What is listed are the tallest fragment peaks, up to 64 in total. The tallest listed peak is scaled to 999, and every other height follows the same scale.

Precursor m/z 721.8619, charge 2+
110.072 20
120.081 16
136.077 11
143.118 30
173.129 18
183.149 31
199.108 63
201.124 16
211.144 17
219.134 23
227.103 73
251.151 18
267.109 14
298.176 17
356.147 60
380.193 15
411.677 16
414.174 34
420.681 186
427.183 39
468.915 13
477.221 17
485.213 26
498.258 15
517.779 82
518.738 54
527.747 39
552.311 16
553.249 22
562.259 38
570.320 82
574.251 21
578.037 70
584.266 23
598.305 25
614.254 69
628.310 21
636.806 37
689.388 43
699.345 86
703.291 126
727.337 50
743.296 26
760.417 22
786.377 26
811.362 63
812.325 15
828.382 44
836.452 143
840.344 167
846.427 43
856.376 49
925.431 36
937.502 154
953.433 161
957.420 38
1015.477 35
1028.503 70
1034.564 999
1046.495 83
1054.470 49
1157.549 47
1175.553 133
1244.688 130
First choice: GLPEEAFEHLTSL
ID confidence: strong, 90%
Monoisotopic mass: 1441.7089 Da
Cleavages seen: 6 of 12
Protein match: Podocan (Podn, Q7TQ62)
Position in protein: 137-149
Species: Mus musculus
Observed mass: 1441.709 Da
Fragment ions:
110.072 20 Imm-H
120.081 16 Imm-F
136.077 11 ?
143.118 30 a2+
173.129 18 ?
183.149 31 ?
199.108 63 ?
201.124 16 y2-H2O+
211.144 17 ?
219.134 23 y2+
227.103 73 ?
251.151 18 ?
267.109 14 ?
298.176 17 ?
356.147 60 ?
380.193 15 ?
411.677 16 ?
414.174 34 ?
420.681 186 ?
427.183 39 ?
468.915 13 ?
477.221 17 ?
485.213 26 ?
498.258 15 ?
517.779 82 ?
518.738 54 ?
527.747 39 ?
552.311 16 y5-H2O+
553.249 22 ?
562.259 38 ?
570.320 82 y5+
574.251 21 ?
578.037 70 ?
584.266 23 ?
598.305 25 ?
614.254 69 ?
628.310 21 ?
636.806 37 y11++
689.388 43 ?
699.345 86 ?
703.291 126 ?
727.337 50 ?
743.296 26 ?
760.417 22 ?
786.377 26 ?
811.362 63 ?
812.325 15 ?
828.382 44 ?
836.452 143 ?
840.344 167 ?
846.427 43 y7+
856.376 49 ?
925.431 36 ?
937.502 154 ?
953.433 161 ?
957.420 38 ?
1015.477 35 ?
1028.503 70 y9-H2O+
1034.564 999 ?
1046.495 83 y9+
1054.470 49 ?
1157.549 47 y10-H2O+
1175.553 133 y10+
1244.688 130 ?

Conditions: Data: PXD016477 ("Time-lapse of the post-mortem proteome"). Organism: Mus musculus. Conditions of this sample: strain: CBB6F1; material: mandible (dentary); genotype: wild type; treatment: post-mortem at 21 °C; time: 24 h post-mortem. Proteins were proteolysed with trypsin. Data acquired on Q Exactive.